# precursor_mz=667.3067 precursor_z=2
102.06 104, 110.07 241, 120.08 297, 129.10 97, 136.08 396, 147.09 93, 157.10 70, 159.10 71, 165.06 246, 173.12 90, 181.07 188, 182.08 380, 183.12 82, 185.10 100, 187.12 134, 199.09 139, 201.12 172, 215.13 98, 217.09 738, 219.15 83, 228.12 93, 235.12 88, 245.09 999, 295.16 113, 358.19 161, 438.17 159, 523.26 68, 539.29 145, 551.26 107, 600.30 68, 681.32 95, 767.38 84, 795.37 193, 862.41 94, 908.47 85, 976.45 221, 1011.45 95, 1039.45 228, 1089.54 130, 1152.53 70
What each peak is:
182.08	y1
539.29	y4
862.41	y7
976.45	y8
1089.54	y9
1039.45	b9
1152.53	b10
1011.45	a9
438.17	internal NADH
102.06	Imm-E
110.07	Imm-H
120.08	Imm-F
136.08	Imm-Y
Sequences that fit:
1. DELNADHPFIY - high
PTMs: none
Monoisotopic mass: 1332.5986 Da
Bond coverage: 6 of 10
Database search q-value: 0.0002
Cleavage: one end was not made by the enzyme

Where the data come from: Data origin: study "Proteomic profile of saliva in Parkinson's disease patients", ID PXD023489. The sample originates from Homo sapiens. Conditions of this sample: material: saliva. Proteolysis was carried out with trypsin. MS/MS acquired on Q Exactive.